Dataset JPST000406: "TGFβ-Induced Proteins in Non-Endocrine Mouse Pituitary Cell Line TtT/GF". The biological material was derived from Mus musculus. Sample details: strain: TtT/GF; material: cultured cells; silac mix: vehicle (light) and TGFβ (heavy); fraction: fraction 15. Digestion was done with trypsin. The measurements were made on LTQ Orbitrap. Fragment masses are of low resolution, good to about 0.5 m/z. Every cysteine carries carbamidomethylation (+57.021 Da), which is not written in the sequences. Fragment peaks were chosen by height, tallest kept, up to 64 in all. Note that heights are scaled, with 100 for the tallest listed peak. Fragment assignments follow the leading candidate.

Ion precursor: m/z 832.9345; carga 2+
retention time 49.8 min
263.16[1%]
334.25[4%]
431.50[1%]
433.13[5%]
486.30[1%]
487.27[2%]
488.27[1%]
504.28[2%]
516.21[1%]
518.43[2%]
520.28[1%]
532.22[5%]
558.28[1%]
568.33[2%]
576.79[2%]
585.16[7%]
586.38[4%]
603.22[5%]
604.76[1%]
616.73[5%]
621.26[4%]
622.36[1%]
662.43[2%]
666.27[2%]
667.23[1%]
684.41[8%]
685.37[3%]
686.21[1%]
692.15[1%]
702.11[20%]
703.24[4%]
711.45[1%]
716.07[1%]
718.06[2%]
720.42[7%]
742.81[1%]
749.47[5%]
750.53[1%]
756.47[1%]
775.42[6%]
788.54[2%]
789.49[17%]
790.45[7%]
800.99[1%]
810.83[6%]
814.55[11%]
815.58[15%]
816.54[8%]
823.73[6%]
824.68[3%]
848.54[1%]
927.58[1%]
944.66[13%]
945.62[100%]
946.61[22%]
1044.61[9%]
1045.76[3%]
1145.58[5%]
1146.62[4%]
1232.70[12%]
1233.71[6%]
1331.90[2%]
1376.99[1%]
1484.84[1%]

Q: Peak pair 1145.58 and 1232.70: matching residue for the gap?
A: The residue mass of serine (S) is 87.03, which matches the gap of 87.12.

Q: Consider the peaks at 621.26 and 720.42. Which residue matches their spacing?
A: The match is valine (V): gap 99.16, residue mass 99.07.

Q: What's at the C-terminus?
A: Arginine [R].

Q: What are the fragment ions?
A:
662.43,y6
749.47,y7 +S
945.62,y9 +PV
1044.61,y10 +V
1145.58,y11 +T
1232.70,y12 +S
702.11,y14 2+ +AV
775.42,y15 2+ +F
334.25,b3 +DFA
433.13,b4 +V
621.26,b6 +ST
720.42,b7 +V
603.22,b6-H2O
789.49,a8
622.36,b6 M+1
750.53,y7 M+1
946.61,y9 M+1
1045.76,y10 M+1
1146.62,y11 M+1
1233.71,y12 M+1

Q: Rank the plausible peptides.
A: DFAVSTVPVSGSSHLR[+6.0201] 99%

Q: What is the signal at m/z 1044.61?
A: The identity of the m/z 1044.61 peak is y10: the last 10 residues (VPVSGSSHLR), charge 1+.

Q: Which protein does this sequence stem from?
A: Putative hydrolase DDAH2 (Ddah2, Q99LD8), residues 158 to 173.

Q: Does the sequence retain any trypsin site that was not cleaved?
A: Missed sites: 0.

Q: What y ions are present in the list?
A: y6, y7, y9, y10, y11, y12, y14 and y15.